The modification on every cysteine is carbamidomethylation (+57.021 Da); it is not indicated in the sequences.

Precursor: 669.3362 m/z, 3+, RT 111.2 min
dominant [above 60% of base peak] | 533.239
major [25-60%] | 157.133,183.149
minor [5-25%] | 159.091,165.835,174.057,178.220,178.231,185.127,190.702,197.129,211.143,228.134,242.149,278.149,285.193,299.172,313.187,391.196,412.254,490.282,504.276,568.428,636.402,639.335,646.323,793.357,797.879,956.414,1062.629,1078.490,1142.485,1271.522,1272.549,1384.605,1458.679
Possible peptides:
1) AIGAVPLIQ[+0.9840]GEYM[+15.9949]IPCEK 0.99
Mods: deamidation on Q9 and oxidation on M13; Molecular formula: C89H144N20O28S2; Precursor mass error: -1.6 ppm; Bonds covered: 11 of 17; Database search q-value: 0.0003; Protein: Cathepsin D (CTSD, P07339); Location: 314-331; Protein's organism: Homo sapiens; Measured neutral mass: 2004.987 Da
Assigned peaks: a2 (157.13) | int. PL-CO (183.15) | b2 (185.13) | int. VP (197.13) | int. PL (211.14) | int. GAV (228.13) | b3 (242.15) | a4 (285.19) | b4 (313.19) | b5 (412.25) | y4 (533.24) | int. PLIQ[+0.9840]GE (639.34) | y5 (646.32) | y6 (793.36) | y13++ (797.88) | y7 (956.41) | y9-CH4SO (1078.49) | y9 (1142.49) | y10 (1271.52) | y11 (1384.61)

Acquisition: Organism(s): Homo sapiens. For digestion, trypsin was used. Instrument: Orbitrap Fusion Lumos.